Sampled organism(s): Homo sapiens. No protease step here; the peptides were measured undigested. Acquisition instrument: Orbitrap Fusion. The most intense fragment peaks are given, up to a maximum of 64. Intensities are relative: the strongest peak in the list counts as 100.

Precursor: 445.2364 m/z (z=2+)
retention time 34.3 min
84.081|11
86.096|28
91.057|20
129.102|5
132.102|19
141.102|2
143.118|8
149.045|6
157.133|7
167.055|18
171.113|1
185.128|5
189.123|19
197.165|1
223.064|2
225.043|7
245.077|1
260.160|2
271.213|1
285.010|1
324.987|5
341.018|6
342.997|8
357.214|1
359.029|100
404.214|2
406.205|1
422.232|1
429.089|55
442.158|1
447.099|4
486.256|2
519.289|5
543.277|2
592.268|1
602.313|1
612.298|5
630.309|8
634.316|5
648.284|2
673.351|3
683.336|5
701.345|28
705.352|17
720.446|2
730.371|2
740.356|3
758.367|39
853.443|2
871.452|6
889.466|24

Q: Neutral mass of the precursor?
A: Taking the proton mass 1.00728 off the m/z and then multiplying by 2 gives 888.458 Da.

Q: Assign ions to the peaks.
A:
y1 +L 132.102
y2 +G 189.123
y3 +A 260.160
y5 +GS 404.214
y7 +DE 648.284
b3 +KID 357.214
b4 +E 486.256
b5 +G 543.277
b6 +S 630.309
b7 +A 701.345
b8 +G 758.367
y2-H2O 171.113
b6-H2O 612.298
b7-H2O 683.336
b8-H2O 740.356
a6 602.313
a7 673.351
a8 730.371
p 889.466
immonium K-NH3 84.081
immonium L/I 86.096

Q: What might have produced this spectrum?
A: KIDEGSAGL, probability 0.99

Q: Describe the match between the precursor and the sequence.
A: That is an error of +3.4 ppm, since the calculated m/z is 445.2349.

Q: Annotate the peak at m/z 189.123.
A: m/z 189.123 is labelled y2, which refers to the last 2 residues (GL), charge 1+.